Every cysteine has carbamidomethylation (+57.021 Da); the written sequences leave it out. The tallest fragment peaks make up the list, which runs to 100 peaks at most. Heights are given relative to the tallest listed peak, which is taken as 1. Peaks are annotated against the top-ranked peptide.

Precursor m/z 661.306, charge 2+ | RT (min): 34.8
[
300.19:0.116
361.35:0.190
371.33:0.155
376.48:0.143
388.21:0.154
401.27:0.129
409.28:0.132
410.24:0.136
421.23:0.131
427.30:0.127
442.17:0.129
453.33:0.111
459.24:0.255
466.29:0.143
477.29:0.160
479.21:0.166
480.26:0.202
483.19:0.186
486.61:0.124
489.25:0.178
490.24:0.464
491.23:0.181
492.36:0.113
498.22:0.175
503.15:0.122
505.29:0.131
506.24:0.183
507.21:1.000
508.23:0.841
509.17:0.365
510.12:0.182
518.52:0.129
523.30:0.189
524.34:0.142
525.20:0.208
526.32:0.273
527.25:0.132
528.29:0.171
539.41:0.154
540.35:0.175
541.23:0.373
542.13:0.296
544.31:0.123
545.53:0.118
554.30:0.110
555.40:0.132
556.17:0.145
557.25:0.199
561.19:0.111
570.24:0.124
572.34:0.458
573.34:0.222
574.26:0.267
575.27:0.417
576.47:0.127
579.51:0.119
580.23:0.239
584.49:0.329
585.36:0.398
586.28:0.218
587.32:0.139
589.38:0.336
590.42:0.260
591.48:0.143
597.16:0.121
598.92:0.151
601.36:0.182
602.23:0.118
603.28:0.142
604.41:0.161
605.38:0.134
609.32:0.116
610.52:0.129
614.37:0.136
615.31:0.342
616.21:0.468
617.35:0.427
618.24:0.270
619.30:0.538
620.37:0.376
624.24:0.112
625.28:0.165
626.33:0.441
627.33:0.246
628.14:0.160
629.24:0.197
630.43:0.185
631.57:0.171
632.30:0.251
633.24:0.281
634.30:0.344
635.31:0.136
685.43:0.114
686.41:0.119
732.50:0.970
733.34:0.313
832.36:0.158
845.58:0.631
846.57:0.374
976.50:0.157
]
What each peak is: y3 = 361.35, y4 = 490.24, y5 = 619.30, y6 = 732.50, y7 = 845.58, y8 = 976.50, y10++ = 589.38, b5 = 477.29, b8 = 832.36, b5-H2O = 459.24, b6-H2O = 572.34, b7-H2O = 685.43, b7-NH3 = 686.41, y4 isotope = 491.23, y6 isotope = 733.34, y7 isotope = 846.57
Top candidate: GSNSMILEEGER, very strong, 99%
Modifications: none
Bond coverage: 7 of 11
From protein: T-complex protein 1 subunit delta (TCDM_09015, V5AR01)
Residues: 388-399
Measured neutral mass: 1320.597 Da
Stretches of unproven order: G1-S2, N3-S4, G10-R12

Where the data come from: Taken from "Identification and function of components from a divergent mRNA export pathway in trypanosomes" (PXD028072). Taxonomy: Trypanosoma cruzi Dm28c. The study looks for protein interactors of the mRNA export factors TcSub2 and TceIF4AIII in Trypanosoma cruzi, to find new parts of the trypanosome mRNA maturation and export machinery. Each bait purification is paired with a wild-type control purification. Experimental condition: strain: Dm28c; genotype: wild type. The digestion used trypsin. Mass spectrometer: LTQ Orbitrap XL ETD. Fragment tolerance: 0.5 m/z.